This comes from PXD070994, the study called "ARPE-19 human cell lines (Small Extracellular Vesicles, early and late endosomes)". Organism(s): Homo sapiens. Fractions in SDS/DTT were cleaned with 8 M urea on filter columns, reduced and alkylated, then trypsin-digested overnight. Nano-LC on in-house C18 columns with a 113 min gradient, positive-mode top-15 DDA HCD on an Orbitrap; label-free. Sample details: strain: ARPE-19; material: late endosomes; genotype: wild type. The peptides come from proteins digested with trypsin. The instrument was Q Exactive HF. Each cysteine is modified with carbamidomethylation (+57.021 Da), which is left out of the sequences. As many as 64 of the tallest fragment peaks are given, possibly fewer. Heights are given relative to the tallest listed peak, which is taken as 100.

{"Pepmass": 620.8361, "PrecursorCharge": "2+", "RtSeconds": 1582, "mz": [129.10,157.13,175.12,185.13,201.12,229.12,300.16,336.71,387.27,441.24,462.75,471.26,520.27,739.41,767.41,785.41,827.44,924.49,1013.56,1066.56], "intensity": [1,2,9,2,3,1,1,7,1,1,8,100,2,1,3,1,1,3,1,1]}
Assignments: 471.26 = y8++, 175.12 = y1, 462.75 = y8-NH3++, 336.71 = y5++, 201.12 = int EV-CO, 924.49 = y8-NH3, 185.13 = b2, 520.27 = y9-NH3++, 157.13 = a2, 300.16 = b3, 827.44 = y7-NH3, 1066.56 = b10, 387.27 = y3, 229.12 = int EV
Peptide: LADPGDREVLR, 0.99
Modified residues: none
Error: +0.4 ppm
Bonds covered: 5 of 10
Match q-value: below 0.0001
Protein match: Phospholipid scramblase 3 (PLSCR3, Q9NRY6)
Location: 141-151
Species: Homo sapiens
Measured neutral mass: 1239.658 Da